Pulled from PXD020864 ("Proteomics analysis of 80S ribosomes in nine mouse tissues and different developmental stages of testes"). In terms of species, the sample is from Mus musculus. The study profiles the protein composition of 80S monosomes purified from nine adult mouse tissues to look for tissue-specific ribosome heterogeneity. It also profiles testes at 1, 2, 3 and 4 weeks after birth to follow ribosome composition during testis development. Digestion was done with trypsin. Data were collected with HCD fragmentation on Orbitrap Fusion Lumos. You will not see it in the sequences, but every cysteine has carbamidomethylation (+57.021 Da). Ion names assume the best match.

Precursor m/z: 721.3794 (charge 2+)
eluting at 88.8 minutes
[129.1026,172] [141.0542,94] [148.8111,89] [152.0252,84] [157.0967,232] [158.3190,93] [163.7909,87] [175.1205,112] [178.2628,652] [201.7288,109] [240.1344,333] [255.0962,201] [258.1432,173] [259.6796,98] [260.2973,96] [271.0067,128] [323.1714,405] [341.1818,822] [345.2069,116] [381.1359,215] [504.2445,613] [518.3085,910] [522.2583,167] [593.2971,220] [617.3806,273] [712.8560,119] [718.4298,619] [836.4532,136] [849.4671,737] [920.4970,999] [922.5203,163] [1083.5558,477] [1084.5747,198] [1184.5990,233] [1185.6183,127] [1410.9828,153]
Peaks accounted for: 175.1205 -> y1 +R, 518.3085 -> y4 +PFV, 617.3806 -> y5 +V, 718.4298 -> y6 +T, 849.4671 -> y7 +M, 920.4970 -> y8 +A, 1083.5558 -> y9 +Y, 1184.5990 -> y10 +T, 157.0967 -> b1 +[Carbamyl]-L, 258.1432 -> b2 +T, 522.2583 -> b4 +TY, 593.2971 -> b5 +A, 240.1344 -> b2-18, 341.1818 -> b3-18, 504.2445 -> b4-18, 129.1026 -> a1, 712.8560 -> precursor-17^2+
Best candidate: [Carbamyl]-LTTYAMTVPFVR (prob. 90%)
PTMs: carbamylation on the N-terminus; Chemical formula: C66H104N16O18S; Calculated mass: 1440.7435 Da; Mass error: +0.5 ppm; Matched intensity: 69%; Bonds covered: 9 of 11; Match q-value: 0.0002; Order not fixed by the main ion series: P9-V11